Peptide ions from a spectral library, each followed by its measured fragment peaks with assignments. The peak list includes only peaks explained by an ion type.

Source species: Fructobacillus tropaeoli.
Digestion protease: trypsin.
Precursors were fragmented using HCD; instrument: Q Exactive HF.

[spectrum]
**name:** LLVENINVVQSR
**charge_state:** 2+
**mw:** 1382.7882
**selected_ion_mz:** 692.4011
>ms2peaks
72.081 | 14 = imm V
84.045 | 2 = imm E-H2O
86.097 | 100 = imm L/I
87.056 | 4 = imm N
101.071 | 3 = imm Q
102.056 | 2 = imm E
112.087 | 1 = imm R-NH3
157.108 | 2 = y1-H2O
158.092 | 2 = y1-NH3
175.119 | 14 = y1
185.165 | 4 = LV-CO internal
198.087 | 1 = QS-H2O internal
199.181 | 14 = a2
200.139 | 2 = NI-CO internal
201.124 | 2 = VE-CO internal
213.160 | 3 = LV internal
216.098 | 2 = QS internal
226.082 | 1 = EN-H2O internal
227.175 | 18 = b2
228.134 | 1 = NI internal
229.117 | 3 = VE internal
244.091 | 4 = EN internal
262.153 | 2 = y2
326.244 | 2 = b3
343.161 | 2 = VEN internal
390.209 | 3 = y3
489.276 | 5 = y4
588.348 | 2 = y5
683.400 | 1 = precursor-H2O²⁺
702.389 | 5 = y6
Match confidence: 0.99

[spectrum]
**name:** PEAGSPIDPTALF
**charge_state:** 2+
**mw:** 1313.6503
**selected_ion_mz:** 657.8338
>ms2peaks
70.066 | 33 = imm P
74.061 | 2 = imm T
84.045 | 4 = imm E-H2O
86.097 | 100 = imm L/I
102.055 | 3 = imm E
120.081 | 23 = imm F
157.133 | 7 = AL-CO internal
166.086 | 16 = y1
173.092 | 2 = TA internal
185.128 | 5 = AL internal
199.107 | 5 = a2
227.102 | 6 = b2
270.145 | 5 = a3
279.170 | 7 = y2
298.139 | 5 = b3
326.171 | 6 = PID internal
383.229 | 2 = PTAL internal
424.183 | 2 = b5-H2O
442.193 | 8 = b5
539.243 | 2 = b6
652.323 | 5 = b7
767.353 | 7 = b8
Match confidence: 0.98

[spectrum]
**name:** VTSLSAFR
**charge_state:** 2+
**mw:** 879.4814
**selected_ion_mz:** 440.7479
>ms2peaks
60.045 | 2 = imm S
72.081 | 100 = imm V
74.061 | 9 = imm T
86.097 | 41 = imm L/I
120.081 | 8 = imm F
158.092 | 2 = y1-NH3
159.077 | 1 = SA internal
161.092 | 3 = TS-CO internal
171.076 | 2 = TS-H2O internal
173.128 | 36 = a2
175.119 | 9 = y1
183.113 | 9 = b2-H2O
189.087 | 2 = TS internal
201.123 | 17 = b2
270.143 | 6 = b3-H2O
288.155 | 1 = b3
305.161 | 5 = y2-NH3
322.187 | 2 = y2
376.196 | 1 = y3-NH3
393.224 | 4 = y3
463.232 | 2 = y4-NH3
480.255 | 19 = y4
593.336 | 7 = y5
680.371 | 25 = y6
781.415 | 5 = y7
Match confidence: 0.99

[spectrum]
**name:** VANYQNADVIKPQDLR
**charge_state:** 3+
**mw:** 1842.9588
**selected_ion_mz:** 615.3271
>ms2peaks
70.066 | 6 = imm P
72.081 | 100 = imm V
84.045 | 5 = imm Q-NH3
84.081 | 6 = imm K-NH3
86.097 | 23 = imm L/I
87.056 | 15 = imm N
88.040 | 8 = imm D
101.071 | 7 = imm Q
136.076 | 15 = imm Y
143.118 | 34 = a2
158.093 | 2 = y1-NH3
171.113 | 24 = b2
175.119 | 7 = y1
186.087 | 10 = AN internal
201.123 | 2 = DL-CO internal
229.119 | 1 = DL internal
242.187 | 1 = IK internal
243.109 | 2 = QN internal
250.118 | 12 = NY-CO internal
271.177 | 1 = y2-NH3
278.113 | 3 = NY internal
285.155 | 10 = b3
288.203 | 44 = y2
292.129 | 5 = YQ internal
301.114 | 3 = NAD internal
341.147 | 2 = PQD internal
349.152 | 2 = ANY internal
357.179 | 1 = QDL internal
400.182 | 3 = NADV internal
406.172 | 5 = NYQ internal
420.226 | 2 = a4
448.223 | 2 = b4
469.241 | 2 = KPQD internal
542.312 | 1 = y9²⁺
577.834 | 1 = y10²⁺
628.340 | 22 = y5
634.854 | 2 = y11²⁺
690.372 | 2 = y12-NH3²⁺
756.435 | 4 = y6
869.527 | 1 = y7
Match confidence: 0.99